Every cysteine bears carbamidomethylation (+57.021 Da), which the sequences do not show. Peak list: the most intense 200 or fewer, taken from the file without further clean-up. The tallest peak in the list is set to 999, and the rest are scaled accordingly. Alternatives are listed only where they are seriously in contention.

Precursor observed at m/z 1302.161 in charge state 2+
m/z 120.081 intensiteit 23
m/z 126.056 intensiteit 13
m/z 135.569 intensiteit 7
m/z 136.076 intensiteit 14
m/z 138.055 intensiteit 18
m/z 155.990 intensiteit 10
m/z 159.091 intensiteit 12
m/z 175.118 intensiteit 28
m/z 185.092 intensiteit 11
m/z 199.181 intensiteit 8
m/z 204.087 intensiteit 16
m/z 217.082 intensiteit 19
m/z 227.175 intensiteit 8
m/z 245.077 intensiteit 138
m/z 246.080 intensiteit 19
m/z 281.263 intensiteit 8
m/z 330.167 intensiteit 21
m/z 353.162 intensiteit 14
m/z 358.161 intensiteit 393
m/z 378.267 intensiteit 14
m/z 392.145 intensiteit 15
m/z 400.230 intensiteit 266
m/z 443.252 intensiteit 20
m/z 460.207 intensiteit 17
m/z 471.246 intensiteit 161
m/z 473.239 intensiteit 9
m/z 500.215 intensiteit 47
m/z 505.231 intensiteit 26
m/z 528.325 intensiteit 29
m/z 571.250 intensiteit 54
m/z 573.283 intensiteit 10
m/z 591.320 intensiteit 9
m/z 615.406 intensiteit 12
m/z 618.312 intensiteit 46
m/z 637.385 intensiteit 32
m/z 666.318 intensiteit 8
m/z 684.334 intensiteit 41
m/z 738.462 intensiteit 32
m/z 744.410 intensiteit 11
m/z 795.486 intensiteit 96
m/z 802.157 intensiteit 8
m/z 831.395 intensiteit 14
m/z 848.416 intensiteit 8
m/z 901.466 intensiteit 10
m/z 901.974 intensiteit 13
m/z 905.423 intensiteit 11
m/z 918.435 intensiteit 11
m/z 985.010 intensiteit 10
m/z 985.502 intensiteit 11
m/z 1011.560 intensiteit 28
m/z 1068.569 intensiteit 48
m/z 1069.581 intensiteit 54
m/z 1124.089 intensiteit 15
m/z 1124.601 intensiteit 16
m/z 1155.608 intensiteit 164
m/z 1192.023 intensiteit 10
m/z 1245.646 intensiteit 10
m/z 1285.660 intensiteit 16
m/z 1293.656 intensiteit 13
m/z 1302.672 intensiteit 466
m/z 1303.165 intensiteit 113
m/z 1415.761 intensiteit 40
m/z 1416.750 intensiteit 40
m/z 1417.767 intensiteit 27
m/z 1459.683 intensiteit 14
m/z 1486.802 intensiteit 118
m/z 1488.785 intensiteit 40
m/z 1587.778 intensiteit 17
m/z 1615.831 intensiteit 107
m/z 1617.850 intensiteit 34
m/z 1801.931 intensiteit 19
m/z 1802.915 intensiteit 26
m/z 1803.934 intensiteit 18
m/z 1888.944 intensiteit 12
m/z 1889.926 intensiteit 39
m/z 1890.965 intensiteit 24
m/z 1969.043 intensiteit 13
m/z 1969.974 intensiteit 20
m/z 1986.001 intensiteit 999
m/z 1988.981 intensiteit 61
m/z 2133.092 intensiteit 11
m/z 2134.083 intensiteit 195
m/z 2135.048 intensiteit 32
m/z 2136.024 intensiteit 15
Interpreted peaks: 175.118 y1 | 400.230 y4 | 528.325 y5 | 738.462 y7 | 795.486 y8 | 1011.560 y10 | 1068.569 y11 | 1155.608 y12 | 1415.761 y14 | 1486.802 y15 | 1615.831 y16 | 1801.931 y17 | 901.466 y17++ | 1888.944 y18 | 1986.001 y19 | 2133.092 y20 | 245.077 b2 | 358.161 b3 | 471.246 b4 | 618.312 b5 | 1285.660 y13-NH3 | 217.082 a2 | 330.167 a3 | 443.252 a4 | 1293.656 prec-NH3++ | 185.092 int(PS) | 199.181 int(LL-CO) | 227.175 int(LL) | 500.215 int(PSWE) | 571.250 int(PSWEA) | 684.334 int(PSWEAL) | 120.081 immonium F | 159.091 immonium W | 246.080 b2 isotope | 901.974 y17++ isotope | 1069.581 y11 isotope
Shortlist:
- DELLFPSWEALFSGSEGPLKPGAR (prob. 0.99)
Modifications: none
Elemental formula: C120H179N29O36
Share of listed intensity explained: 66%
Bond coverage: 17 of 23
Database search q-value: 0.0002
Source protein: Collagen alpha-1(XVIII) chain (COL18A1, P39060)
Location: 1647-1670
Species: Homo sapiens
Measured neutral mass: 2602.307 Da
Residues the ladder does not order: D1-E2, L11-F12, S15-E16, P18-L19, P21-A23

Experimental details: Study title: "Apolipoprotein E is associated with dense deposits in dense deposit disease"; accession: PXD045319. The origin of the sample is Homo sapiens. FFPE kidney sections; glomeruli laser-microdissected, heat-extracted in Tris/zwittergent, reduced (TCEP), alkylated, trypsin/LysC digested; nanoLC C18 80-min gradient, DDA on Orbitrap Exploris 480 or Q Exactive HF. Conditions of this sample: material: laser-microdissected glomeruli (FFPE kidney biopsy). Digest: trypsin.